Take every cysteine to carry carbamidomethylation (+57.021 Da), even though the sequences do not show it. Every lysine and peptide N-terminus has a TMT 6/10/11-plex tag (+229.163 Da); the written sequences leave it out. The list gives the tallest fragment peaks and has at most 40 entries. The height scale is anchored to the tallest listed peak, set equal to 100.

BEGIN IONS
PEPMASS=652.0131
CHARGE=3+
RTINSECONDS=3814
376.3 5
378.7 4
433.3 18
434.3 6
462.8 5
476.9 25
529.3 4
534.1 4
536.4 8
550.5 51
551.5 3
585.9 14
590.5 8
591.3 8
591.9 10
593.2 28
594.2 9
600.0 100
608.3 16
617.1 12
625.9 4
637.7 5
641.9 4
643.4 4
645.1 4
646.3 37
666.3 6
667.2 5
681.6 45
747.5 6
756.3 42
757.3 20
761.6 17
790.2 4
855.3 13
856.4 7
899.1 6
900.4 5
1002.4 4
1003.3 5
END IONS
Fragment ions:
m/z 376.3: y1
m/z 433.3: y2
m/z 593.2: y3
m/z 756.3: y4
m/z 378.7: y4^2+
m/z 855.3: y5
m/z 1002.4: y6
m/z 645.1: y9^2+
m/z 529.3: b3
m/z 666.3: b4
m/z 476.9: b7^2+
m/z 550.5: b8^2+
m/z 600.0: b9^2+
m/z 681.6: b10^2+
m/z 761.6: b11^2+
m/z 591.3: b9-NH3^2+ or b9-H2O^2+
m/z 646.3: precursor-H2O^3+
m/z 434.3: y2 isotope
m/z 757.3: y4 isotope
m/z 856.4: y5 isotope
Sequences that fit: {"EGIHTGQFVYCGK": "99%"}
Elemental formula: C82[13C]8H138N20[15N]2O24S; Calculated monoisotopic mass: 1953.0184 Da; Neutral mass: 1953.017 Da; Termini: one end was not made by the enzyme

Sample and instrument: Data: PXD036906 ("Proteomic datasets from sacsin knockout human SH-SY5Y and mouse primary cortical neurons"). Derived from Mus musculus. enzyme=trypsin. Peptide fragmentation: CID. MS2 resolution: low (0.5 m/z tolerance).